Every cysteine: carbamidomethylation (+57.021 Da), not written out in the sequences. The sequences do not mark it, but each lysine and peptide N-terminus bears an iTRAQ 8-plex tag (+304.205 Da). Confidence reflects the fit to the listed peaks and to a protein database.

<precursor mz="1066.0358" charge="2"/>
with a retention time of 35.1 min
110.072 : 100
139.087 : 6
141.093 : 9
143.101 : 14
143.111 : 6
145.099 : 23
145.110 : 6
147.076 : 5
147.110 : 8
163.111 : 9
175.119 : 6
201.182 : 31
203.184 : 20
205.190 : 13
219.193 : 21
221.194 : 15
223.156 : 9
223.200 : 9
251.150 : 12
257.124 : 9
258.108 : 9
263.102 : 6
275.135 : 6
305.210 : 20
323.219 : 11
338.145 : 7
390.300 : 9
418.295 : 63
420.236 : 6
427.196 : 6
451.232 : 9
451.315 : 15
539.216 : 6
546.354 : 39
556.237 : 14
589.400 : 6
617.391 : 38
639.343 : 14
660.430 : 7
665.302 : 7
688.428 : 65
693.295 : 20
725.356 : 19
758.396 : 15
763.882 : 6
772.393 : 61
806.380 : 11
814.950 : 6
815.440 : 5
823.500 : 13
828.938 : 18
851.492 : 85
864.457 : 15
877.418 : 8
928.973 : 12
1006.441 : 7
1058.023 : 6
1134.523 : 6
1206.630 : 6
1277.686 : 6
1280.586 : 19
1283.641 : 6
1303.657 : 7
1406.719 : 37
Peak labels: y1 (147.08), y2 (275.14), y6 (725.36), y12 (1280.59), b1 (418.30), b2 (546.35), b3 (617.39), b4 (688.43), b5 (851.49), b9 (1206.63), b10 (1277.69), b11 (1406.72), b12(2+) (772.39), b13(2+) (828.94), b14(2+) (864.46), b15(2+) (928.97), y2-H2O (257.12), y2-NH3 (258.11), b12-NH3(2+) (763.88), a1 (390.30), a3 (589.40), a4 (660.43), a5 (823.50), internal-HI-CO (223.16), internal-HI (251.15), internal-AEH (338.15), internal-PGSNA (427.20), internal-AEHI (451.23), internal-PGSNAE (556.24), immonium H (110.07), intact tag (305.21)
Best hit: LQAAYPGSNAEHIAEQQ, confident
Chemical formula: C85[13C]7H143N26[15N]O31; Precursor mass error: -3.7 ppm; Share of listed intensity explained: 67%; Backbone bonds with an ion: 13 of 16; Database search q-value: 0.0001; Specificity: one end was not made by the enzyme

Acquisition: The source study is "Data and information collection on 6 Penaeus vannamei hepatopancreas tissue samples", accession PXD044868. The sample was prepared from Penaeus vannamei. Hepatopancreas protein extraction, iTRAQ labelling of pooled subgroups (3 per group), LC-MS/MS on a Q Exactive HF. Sample details: material: hepatopancreas; treatment: white spot syndrome virus infection; time: 12 h post infection. Proteolysis was carried out with trypsin. The measurements were made on Q Exactive HF.